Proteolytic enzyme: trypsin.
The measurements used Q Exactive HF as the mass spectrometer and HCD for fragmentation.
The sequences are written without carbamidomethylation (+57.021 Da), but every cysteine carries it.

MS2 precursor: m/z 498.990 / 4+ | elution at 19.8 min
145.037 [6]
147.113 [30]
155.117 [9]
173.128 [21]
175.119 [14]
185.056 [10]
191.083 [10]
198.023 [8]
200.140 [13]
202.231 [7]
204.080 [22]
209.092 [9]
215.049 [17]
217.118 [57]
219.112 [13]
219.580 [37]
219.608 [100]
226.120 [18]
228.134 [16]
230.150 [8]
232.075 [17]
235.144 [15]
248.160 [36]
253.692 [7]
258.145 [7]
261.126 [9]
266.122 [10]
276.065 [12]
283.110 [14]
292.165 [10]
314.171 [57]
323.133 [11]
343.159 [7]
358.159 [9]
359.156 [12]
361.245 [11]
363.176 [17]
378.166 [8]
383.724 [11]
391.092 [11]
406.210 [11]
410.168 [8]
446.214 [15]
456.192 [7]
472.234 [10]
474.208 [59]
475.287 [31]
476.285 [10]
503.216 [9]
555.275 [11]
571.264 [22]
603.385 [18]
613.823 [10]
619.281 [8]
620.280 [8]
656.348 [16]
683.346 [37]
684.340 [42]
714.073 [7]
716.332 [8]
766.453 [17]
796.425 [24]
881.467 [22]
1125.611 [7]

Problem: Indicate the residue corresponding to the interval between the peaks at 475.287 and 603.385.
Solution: The interval measures 128.098 and matches lysine (K), residue mass 128.095.

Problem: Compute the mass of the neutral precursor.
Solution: 1991.931 Da. Working: subtract the proton mass 1.00728 from the m/z, then multiply by 4.

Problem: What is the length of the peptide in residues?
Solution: Peptide length = 16 residues.

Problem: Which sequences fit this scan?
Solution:
1. ACDDKIM[Oxidation]YVDYKNITK (confident, 99%)

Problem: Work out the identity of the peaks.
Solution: 147.11: y1; 204.08: a2; 230.15: y2-H2O; 232.08: b2; 248.16: y2; 359.16: internal DDK; 361.25: y3; 378.17: internal YVD; 383.72: y6++; 391.09: internal CDD; 406.21: internal YKN; 475.29: y4; 603.39: y5; 766.45: y6; 881.47: y7; 1125.61: y9-H2O

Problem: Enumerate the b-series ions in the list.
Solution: b2.

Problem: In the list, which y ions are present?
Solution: y1, y2, y3, y4, y5, y6 and y7.

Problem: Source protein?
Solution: Pyruvate kinase 1 (CDC19, P00549), residues 120 to 135.